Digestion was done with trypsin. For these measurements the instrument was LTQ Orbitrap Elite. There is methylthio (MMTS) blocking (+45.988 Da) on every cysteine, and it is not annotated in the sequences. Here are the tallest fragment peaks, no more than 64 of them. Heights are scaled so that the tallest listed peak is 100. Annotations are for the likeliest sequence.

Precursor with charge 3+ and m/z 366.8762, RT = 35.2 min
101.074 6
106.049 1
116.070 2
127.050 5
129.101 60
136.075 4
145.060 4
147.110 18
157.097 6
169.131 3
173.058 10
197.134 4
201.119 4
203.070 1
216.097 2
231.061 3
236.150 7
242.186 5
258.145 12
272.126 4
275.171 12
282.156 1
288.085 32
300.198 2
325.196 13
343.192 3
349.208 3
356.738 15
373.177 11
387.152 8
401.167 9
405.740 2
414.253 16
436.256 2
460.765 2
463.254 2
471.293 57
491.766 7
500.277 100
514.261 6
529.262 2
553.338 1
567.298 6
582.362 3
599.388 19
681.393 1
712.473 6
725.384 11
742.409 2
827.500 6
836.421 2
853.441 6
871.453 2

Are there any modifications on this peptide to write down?
Modifications to report: none.

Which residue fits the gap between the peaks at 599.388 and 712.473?
The spacing comes out at 113.085. That corresponds to leucine or isoleucine (L/I), residue mass 113.084.

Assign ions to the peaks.
275.171	y2 +QK
471.293	y4 +PV
236.150	y4^2+
599.388	y5 +K
300.198	y5^2+
712.473	y6 +L
356.738	y6^2+
827.500	y7 +D
414.253	y7^2+
500.277	y9^2+ +GD
157.097	b2 +VG
272.126	b3 +D
387.152	b4 +D
725.384	b7 +LKP
258.145	y2-NH3
582.362	y5-NH3
405.740	y7-NH3^2+
463.254	y8-NH3^2+
491.766	y9-NH3^2+
129.101	a2
145.060	internal-GD-CO
173.058	internal-GD
231.061	internal-DD
242.186	internal-LK
288.085	internal-GDD
401.167	internal-GDDL

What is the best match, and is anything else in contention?
VGDDLKPVQK
Estimated probability: 0.99

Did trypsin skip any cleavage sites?
It has none.

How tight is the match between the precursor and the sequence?
The error is -1.2 ppm relative to the theoretical m/z of 366.8766.

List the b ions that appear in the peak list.
b2, b3, b4 and b7.

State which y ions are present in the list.
y2, y4, y5, y6, y7 and y9.